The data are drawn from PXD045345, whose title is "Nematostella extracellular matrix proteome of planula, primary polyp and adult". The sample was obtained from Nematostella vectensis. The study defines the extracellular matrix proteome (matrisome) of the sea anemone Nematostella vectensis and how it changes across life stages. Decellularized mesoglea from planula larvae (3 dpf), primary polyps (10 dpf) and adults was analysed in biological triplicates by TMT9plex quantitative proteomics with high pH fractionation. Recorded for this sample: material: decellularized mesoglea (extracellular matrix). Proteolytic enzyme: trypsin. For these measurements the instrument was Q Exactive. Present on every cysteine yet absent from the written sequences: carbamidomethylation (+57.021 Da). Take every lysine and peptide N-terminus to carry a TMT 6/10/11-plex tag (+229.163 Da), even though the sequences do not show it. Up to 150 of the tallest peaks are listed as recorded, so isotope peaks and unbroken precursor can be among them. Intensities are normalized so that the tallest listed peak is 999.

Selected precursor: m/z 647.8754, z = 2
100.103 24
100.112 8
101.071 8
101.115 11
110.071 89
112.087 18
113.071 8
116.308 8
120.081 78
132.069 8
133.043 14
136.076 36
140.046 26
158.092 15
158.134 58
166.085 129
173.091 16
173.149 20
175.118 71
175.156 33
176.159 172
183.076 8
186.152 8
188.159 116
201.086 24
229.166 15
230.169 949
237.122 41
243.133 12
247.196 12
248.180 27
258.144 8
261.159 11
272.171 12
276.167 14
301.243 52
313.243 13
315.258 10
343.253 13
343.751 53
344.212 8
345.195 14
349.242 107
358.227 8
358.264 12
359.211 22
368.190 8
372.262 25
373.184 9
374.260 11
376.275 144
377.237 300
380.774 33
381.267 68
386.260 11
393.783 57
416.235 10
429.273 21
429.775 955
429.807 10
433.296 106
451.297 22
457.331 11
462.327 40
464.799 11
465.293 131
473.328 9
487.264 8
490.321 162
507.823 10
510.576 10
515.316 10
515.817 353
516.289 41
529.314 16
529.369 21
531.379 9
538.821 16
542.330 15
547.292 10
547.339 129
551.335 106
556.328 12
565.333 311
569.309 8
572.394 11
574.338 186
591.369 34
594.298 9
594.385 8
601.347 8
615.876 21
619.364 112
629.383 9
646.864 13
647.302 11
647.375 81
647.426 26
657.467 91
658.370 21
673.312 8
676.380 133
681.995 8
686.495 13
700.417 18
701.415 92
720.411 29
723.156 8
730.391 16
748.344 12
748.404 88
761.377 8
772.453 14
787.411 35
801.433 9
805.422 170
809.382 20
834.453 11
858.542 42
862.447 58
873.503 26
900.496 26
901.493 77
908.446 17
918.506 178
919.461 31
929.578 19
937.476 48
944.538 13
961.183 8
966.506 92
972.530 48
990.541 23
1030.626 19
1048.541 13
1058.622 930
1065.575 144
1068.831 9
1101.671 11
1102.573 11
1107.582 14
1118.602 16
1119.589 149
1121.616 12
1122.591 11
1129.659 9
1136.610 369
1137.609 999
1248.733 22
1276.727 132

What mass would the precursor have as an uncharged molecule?
First m/z − 1.00728, then × 2: 1293.736 Da.

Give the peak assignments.
120.08 -> F immonium; 230.17 -> intact tag; 349.24 -> a(1); 358.26 -> y(1)-H2O; 376.28 -> y(1); 377.24 -> b(1); 433.30 -> y(2); 462.33 -> a(2); 490.32 -> b(2); 547.34 -> y(3); 591.37 -> a(3); 601.35 -> b(3)-H2O; 619.36 -> b(3); 658.37 -> y(4)-H2O; 676.38 -> y(4); 720.41 -> a(4); 730.39 -> b(4)-H2O; 748.40 -> b(4); 787.41 -> y(5)-H2O; 805.42 -> y(5); 834.45 -> a(5); 862.45 -> b(5); 900.50 -> y(6)-H2O; 918.51 -> y(6); 919.46 -> b(6)

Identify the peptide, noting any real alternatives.
FIEENGK
Est. probability: 99%

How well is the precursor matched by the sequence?
Referenced to the computed m/z of 647.8740, the error is +2.2 ppm.

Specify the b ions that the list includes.
b1, b2, b3, b4, b5 and b6.

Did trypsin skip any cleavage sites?
Zero.